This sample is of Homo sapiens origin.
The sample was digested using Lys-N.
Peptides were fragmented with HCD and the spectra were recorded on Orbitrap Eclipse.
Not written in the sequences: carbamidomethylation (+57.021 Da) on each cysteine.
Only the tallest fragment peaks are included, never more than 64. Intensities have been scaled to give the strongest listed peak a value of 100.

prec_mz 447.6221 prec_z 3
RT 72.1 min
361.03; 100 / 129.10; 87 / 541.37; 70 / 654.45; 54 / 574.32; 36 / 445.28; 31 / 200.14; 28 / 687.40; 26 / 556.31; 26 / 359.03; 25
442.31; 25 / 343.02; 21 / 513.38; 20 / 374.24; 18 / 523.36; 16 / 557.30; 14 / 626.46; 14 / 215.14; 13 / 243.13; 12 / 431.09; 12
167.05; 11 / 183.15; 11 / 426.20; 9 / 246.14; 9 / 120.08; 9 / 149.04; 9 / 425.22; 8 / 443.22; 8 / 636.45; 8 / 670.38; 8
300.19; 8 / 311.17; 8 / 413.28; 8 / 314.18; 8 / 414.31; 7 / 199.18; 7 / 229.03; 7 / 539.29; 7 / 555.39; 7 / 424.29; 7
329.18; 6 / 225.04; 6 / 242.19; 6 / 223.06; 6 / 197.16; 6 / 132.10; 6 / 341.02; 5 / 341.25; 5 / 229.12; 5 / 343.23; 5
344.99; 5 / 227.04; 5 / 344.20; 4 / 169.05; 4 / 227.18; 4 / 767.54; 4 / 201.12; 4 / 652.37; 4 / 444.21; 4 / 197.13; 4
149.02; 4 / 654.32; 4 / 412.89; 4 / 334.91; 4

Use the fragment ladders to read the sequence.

The precursor m/z of 447.6221 at charge 3+ translates to a neutral mass of 1339.844 Da.

Reading from the C-terminal end, the y series starts at water plus a proton (19.018):
y1 132.10: +113.08 = L/I
y2 246.14: +114.04 = N
y3 374.24: +128.10 = K
y4 445.28: +71.04 = A
y5 574.32: +129.04 = E
y6 687.40: +113.08 = L/I
Beyond the last y ion, up to the whole peptide (MH+): 653.45 = a stretch that the mass alone does not identify

b series | from N-terminus | start H+ (1.007):
b2 242.19: +241.18 = perhaps K + L/I (order unknown)
b3 343.23: +101.04 = T
b4 442.31: +99.08 = V
b5 541.37: +99.06 = V
b6 654.45: +113.08 = L/I
b7 767.54: +113.09 = L/I

Together the steps give [gap 241.18]TVVLLEAKNL, with each open stretch written as its mass. I and L are not distinguished.

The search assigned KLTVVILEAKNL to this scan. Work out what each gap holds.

241.18 = KL (calculated 241.179)
Its calculated mass is 1339.844 Da, and the precursor gives 1339.844.

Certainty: almost certain
Ion assignments: y1+ (132.10), internal LT-H2O (197.13), internal IL-CO (199.18), internal AK (200.14), internal TV (201.12), internal LT (215.14), internal IL (227.18), y2-NH3+ (229.12), b2+ (242.19), internal LE (243.13), y2+ (246.14), internal TVV (300.19), internal EAK-H2O (311.17), internal EAK (329.18), b3+ (343.23), y6++ (344.20), y3+ (374.24), internal LTVV (413.28), a4+ (414.31), b4-H2O+ (424.29), b4+ (442.31), internal EAKN (443.22), y4+ (445.28), a5+ (513.38), b5-H2O+ (523.36), b5+ (541.37), y5-H2O+ (556.31), y5-NH3+ (557.30), y5+ (574.32), a6+ (626.46), b6-H2O+ (636.45), b6+ (654.45), y6-NH3+ (670.38), y6+ (687.40), b7+ (767.54)